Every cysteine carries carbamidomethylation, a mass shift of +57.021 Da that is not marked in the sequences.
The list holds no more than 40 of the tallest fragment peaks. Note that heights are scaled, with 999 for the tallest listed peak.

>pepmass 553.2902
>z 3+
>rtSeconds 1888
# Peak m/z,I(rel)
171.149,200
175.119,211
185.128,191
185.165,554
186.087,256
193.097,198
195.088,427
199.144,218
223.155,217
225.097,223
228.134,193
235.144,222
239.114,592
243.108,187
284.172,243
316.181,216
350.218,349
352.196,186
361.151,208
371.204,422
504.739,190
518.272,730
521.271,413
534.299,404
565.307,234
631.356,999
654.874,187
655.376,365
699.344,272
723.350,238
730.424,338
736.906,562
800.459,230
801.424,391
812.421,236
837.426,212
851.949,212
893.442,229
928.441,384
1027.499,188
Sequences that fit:
1. LVHIM[Oxidation]TGCVLFSHK, 99%
Modifications: oxidation on M5 | Elemental formula: C74H120N20O19S2 | Calculated mass: 1656.8480 Da | Precursor mass error: +0.5 ppm | Explained intensity: 37% | Bond coverage: 7 of 13 | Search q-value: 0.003 | Precursor neutral mass: 1656.849 Da
Matched peaks:
mz,ion
631.356,y5
518.272,y4
185.165,a2
371.204,y3
928.441,b8
350.218,b3
730.424,y6
284.172,y2
723.350,y12++
316.181,y5++
1027.499,b9

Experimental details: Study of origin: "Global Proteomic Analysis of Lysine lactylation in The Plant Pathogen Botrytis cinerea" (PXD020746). Proteome-wide survey of lysine lactylation in the necrotrophic plant pathogen Botrytis cinerea. Mycelial proteins from a pooled set of cultures were digested, lactylated peptides were enriched with a pan anti-lactyllysine antibody and identified by LC-MS/MS; there is no comparison between conditions. The sample: organism: Botrytis cinerea; strain: B05.10; material: mycelium; genotype: wild type; medium: YEPD; extract: anti-lactyllysine enriched tryptic peptides. The proteins were cleaved with trypsin. Setup: Q Exactive HF, HCD.